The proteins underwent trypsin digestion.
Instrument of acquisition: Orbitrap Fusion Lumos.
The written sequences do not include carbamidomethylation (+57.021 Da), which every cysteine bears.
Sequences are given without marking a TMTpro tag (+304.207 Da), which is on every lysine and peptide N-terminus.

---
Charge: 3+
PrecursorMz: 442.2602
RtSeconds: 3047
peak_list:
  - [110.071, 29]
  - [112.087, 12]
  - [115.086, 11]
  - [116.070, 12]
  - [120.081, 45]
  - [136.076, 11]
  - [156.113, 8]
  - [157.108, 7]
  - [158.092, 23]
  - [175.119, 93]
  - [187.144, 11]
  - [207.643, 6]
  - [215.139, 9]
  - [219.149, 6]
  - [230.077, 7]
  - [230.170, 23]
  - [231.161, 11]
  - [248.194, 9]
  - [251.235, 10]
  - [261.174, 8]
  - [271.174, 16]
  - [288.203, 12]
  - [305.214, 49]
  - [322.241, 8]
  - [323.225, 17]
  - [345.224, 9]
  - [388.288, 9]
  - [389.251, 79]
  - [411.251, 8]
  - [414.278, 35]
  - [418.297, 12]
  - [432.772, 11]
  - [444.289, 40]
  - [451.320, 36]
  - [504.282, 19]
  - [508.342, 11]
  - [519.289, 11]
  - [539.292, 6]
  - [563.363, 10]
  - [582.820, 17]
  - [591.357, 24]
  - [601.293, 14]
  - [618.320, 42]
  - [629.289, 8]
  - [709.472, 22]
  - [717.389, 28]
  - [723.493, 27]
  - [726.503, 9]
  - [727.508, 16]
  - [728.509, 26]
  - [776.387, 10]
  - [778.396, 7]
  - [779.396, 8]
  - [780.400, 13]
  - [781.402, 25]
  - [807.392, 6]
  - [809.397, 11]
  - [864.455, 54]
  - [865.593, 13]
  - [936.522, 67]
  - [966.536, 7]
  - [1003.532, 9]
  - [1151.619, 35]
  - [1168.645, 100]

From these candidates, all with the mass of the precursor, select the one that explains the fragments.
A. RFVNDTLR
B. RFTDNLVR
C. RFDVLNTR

Answer: A

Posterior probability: 99%
Fragment matches:
m/z 112.09: immonium R-NH3
m/z 120.08: immonium F
m/z 157.11: y1-H2O
m/z 158.09: y1-NH3
m/z 175.12: y1
m/z 187.14: int. TL-CO
m/z 215.14: int. TL
m/z 230.08: int. ND
m/z 231.16: b1++
m/z 271.17: y2-NH3
m/z 288.20: y2
m/z 305.21: cleaved tag
m/z 345.22: b3-H2O++
m/z 389.25: y3
m/z 411.25: b4++
m/z 504.28: y4
m/z 519.29: b6++
m/z 591.36: b2-NH3
m/z 601.29: y5-NH3
m/z 618.32: y5
m/z 717.39: y6
m/z 864.46: y7
m/z 936.52: b5